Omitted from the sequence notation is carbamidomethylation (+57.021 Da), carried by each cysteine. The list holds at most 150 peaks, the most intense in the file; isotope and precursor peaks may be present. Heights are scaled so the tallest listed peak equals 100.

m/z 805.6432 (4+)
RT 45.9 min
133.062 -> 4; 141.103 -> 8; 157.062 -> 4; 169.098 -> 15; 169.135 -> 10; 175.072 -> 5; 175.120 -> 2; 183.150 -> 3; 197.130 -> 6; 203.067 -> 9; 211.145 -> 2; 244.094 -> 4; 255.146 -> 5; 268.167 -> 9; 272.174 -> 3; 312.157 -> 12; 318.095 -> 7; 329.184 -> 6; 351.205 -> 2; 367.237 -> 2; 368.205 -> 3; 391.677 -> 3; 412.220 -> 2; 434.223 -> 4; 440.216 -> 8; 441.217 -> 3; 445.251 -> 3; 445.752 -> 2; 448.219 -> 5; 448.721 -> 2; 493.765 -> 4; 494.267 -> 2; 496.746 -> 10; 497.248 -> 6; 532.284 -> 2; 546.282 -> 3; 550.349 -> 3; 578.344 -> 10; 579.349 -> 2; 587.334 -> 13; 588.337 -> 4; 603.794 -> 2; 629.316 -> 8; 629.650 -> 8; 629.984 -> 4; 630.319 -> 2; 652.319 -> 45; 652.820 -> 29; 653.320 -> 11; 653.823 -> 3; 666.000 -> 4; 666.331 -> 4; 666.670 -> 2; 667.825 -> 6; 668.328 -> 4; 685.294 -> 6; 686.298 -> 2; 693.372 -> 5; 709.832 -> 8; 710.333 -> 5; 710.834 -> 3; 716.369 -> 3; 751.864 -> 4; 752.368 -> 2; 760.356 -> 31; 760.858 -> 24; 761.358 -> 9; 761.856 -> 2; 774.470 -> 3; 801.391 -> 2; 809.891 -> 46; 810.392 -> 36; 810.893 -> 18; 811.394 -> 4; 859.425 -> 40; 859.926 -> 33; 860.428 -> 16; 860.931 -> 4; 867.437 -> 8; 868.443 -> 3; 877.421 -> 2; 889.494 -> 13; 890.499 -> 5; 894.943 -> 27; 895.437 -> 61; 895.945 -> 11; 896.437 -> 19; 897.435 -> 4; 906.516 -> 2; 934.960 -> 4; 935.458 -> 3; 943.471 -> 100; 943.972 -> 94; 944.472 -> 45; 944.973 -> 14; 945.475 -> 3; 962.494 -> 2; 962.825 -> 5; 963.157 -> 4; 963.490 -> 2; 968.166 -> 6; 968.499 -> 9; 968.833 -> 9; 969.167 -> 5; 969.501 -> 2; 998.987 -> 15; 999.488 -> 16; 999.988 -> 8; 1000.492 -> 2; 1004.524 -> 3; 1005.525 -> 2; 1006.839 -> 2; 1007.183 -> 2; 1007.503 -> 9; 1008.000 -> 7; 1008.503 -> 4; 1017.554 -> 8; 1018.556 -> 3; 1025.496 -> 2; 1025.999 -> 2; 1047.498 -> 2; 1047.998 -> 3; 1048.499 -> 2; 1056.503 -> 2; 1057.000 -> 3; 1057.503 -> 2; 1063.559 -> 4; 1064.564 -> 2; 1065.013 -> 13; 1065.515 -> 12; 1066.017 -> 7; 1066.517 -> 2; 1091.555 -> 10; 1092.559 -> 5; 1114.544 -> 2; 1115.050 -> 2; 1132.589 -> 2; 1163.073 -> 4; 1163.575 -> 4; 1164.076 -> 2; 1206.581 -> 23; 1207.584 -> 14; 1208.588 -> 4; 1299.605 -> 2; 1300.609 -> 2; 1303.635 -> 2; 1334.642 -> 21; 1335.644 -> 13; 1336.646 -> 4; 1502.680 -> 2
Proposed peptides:
1. SDDPNRPLPVDQPAVVTDGMENREPFAPR, probability 99%
Modified residues: none | Chemical formula: C137H215N41O47S | Precursor mass error: +0.7 ppm | Explained intensity: 90% | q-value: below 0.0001 | Protein: Protein PRRC2C-like (LOC113493000, A0A7E5VE28) | Order taken from the database: S1-D2, P4-R6, G19-E21, N22-E24, P25-A27
Fragment annotation: 141.103: int(PA-CO), 169.098: int(PA), 169.135: int(PV-CO), 175.072: a2, 175.120: y1, 183.150: int(PL-CO), 197.130: int(PV), 203.067: b2, 211.145: int(PL), 244.094: int(DQ), 255.146: y2-NH3, 268.167: int(PAV), 272.174: y2, 312.157: int(PVD), 318.095: b3, 367.237: int(PAVV), 368.205: int(PNR), 391.677: b7++, 440.216: int(PVDQ), 441.217: int(PVDQ) M+1, 448.219: b8++, 448.721: b8++ M+1, 493.765: y8++, 494.267: y8++ M+1, 496.746: b9++, 497.248: int(NREP), 546.282: b10++, 578.344: int(PNRPL), 579.349: int(PNRPL) M+1, 587.334: y5, 588.337: y5 M+1, 603.794: b11++, 629.316: y17+++, 629.650: y17+++ M+1, 629.984: y17+++ M+2, 630.319: y17+++ M+3, 652.319: y11++, 652.820: y11++ M+1, 653.320: y11++ M+2, 653.823: y11++ M+3, 667.825: b12++, 668.328: b12++ M+1, 685.294: b6, 686.298: b6 M+1, 709.832: y12++, 710.333: y12++ M+1, 710.834: y12++ M+2, 751.864: b14++, 752.368: b14++ M+1, 760.356: y13++, 760.858: y13++ M+1, 761.358: y13++ M+2, 761.856: y13++ M+3, 809.891: y14++, 810.392: y14++ M+1, 810.893: y14++ M+2, 811.394: y14++ M+3, 859.425: y15++, 859.926: y15++ M+1, 860.428: y15++ M+2, 860.931: y15++ M+3, 867.437: a8, 868.443: a8 M+1, 877.421: b8-H2O, 894.943: y16++, 895.437: b8, 896.437: b8 M+1, 897.435: b8 M+2, 934.960: y17-NH3++, 935.458: y17-NH3++ M+1, 943.471: y17++, 943.972: y17++ M+1, 944.472: y17++ M+2, 944.973: y17++ M+3, 968.166: y26+++, 968.499: y26+++ M+1, 968.833: y26+++ M+2, 969.167: y26+++ M+3, 998.987: y18-NH3++, 999.488: y18-NH3++ M+1, 999.988: y18-NH3++ M+2, 1000.492: y18-NH3++ M+3, 1007.503: y18++, 1008.000: y18++ M+1, 1008.503: y18++ M+2, 1056.503: y19-NH3++, 1057.000: y19-NH3++ M+1, 1057.503: y19-NH3++ M+2, 1063.559: a10, 1064.564: a10 M+1, 1065.013: y19++, 1065.515: y19++ M+1, 1066.017: y19++ M+2, 1066.517: y19++ M+3, 1091.555: b10, 1092.559: b10 M+1, 1114.544: y20++, 1115.050: y20++ M+1, 1163.073: y21++, 1163.575: y21++ M+1, 1164.076: y21++ M+2, 1206.581: b11, 1207.584: b11 M+1, 1208.588: b11 M+2, 1303.635: y11, 1334.642: b12, 1335.644: b12 M+1, 1336.646: b12 M+2, 1502.680: y13-NH3

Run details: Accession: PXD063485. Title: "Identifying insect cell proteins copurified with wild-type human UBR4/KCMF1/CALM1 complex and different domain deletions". Sample organism: Trichoplusia ni. Recorded for this sample: strain: High Five cells; material: purified recombinant human UBR4/KCMF1/CALM1 complex with copurified insect proteins; extract: HisTrap affinity and size-exclusion purification. The peptides come from proteins digested with trypsin. Measured on Orbitrap Exploris 480 (HCD).